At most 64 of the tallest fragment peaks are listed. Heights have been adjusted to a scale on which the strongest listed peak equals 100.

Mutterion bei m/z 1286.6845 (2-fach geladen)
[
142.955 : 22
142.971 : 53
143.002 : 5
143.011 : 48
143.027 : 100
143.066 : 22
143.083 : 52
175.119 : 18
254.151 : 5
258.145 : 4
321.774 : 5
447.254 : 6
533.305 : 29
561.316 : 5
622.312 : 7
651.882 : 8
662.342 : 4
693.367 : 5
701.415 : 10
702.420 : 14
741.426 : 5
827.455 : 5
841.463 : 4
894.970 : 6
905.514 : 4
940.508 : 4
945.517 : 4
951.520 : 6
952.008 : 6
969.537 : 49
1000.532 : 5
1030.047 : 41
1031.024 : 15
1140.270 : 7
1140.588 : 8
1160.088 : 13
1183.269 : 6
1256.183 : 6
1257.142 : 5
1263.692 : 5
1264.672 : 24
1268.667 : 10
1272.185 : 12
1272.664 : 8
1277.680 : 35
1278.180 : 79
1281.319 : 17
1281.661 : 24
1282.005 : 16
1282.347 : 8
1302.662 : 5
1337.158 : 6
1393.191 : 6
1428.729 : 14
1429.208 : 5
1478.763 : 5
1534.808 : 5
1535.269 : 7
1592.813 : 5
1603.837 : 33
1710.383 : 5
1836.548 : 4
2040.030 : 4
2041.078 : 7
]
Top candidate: ASIIEARVEPGTGSSATAIVESGTIR, 90%
Molecular formula: C108H186N32O40 | Monoisotopic mass: 2571.3504 Da | Precursor error: +1.6 ppm | Explained intensity: 38%
What each peak is: 175.119 -> y1; 533.305 -> y5; 662.342 -> y6; 1603.837 -> y17; 1030.047 -> y21²⁺; 741.426 -> b7; 969.537 -> b9; 1281.661 -> b13; 2040.030 -> b21; 2041.078 -> y21-H2O; 254.151 -> b3-H2O; 951.520 -> b9-H2O; 1263.692 -> b13-H2O; 1264.672 -> b13-NH3; 1277.680 -> parent-H2O²⁺; 1278.180 -> parent-NH3²⁺

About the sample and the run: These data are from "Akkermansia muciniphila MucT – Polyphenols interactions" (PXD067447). The sample originates from Akkermansia muciniphila ATCC BAA-835. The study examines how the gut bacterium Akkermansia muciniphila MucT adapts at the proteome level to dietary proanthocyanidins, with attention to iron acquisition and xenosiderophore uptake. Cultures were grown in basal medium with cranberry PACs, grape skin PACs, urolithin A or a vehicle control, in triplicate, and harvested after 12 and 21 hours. Experimental condition: strain: MucT (ATCC BAA-835); material: cells; medium: basal medium; treatment: vehicle control; time: 12 h. Cleavage enzyme: trypsin. Spectra were acquired by HCD fragmentation; the instrument was Orbitrap Exploris 480.